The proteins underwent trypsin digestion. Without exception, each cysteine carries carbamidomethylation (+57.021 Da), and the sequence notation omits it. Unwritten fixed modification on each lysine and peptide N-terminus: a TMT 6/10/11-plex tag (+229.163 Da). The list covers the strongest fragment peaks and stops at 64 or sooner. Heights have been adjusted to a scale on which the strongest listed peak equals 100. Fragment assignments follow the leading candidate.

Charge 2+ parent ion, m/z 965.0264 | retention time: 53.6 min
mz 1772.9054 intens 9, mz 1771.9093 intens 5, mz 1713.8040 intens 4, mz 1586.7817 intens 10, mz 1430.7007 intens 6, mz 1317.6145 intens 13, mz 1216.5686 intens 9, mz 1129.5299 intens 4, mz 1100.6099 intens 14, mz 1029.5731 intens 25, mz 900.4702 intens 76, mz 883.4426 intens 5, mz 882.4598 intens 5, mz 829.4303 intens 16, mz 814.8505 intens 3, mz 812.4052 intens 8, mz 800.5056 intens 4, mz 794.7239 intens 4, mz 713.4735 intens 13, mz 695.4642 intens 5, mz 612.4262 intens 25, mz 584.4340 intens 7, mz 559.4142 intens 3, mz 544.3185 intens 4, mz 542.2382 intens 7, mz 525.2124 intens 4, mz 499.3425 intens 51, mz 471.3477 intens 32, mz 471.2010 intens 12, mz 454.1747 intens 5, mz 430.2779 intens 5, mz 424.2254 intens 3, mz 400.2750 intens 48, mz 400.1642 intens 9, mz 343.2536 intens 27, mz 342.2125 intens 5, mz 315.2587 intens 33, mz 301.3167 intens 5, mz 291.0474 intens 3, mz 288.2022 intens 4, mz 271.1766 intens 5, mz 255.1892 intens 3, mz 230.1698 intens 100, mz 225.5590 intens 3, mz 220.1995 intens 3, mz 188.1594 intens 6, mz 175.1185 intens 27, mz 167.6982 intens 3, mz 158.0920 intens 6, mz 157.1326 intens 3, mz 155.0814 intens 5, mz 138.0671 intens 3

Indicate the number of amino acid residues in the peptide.
18 residues.

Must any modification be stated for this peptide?
None to report.

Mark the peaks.
175.12 [y(1) +R], 288.20 [y(2) +I], 430.28 [y(4) +AA], 544.32 [y(5) +N], 829.43 [y(8) +PGM], 900.47 [y(9) +A], 1129.53 [y(12) +GGD], 1216.57 [y(13) +S], 1317.61 [y(14) +T], 1430.70 [y(15) +L], 1586.78 [y(17) +GV], 343.25 [b(1) +I], 400.28 [b(2) +G], 499.34 [b(3) +V], 612.43 [b(4) +L], 713.47 [b(5) +T], 800.51 [b(6) +S], 1029.57 [b(9) +GGD], 1100.61 [b(10) +A], 158.09 [y(1)-NH3], 271.18 [y(2)-NH3], 342.21 [y(3)-NH3], 812.41 [y(8)-NH3], 883.44 [y(9)-NH3], 695.46 [b(5)-H2O], 315.26 [a(1)], 471.35 [a(3)], 584.43 [a(4)], 155.08 [internal PG], 400.16 [internal PGMN], 471.20 [internal PGMNA], 542.24 [internal PGMNAA], 230.17 [whole tag]

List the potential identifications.
IGVLTSGGDAPGMNAAIR (secure)

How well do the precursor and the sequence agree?
m/z (calc) = 965.0249; error = +1.6 ppm.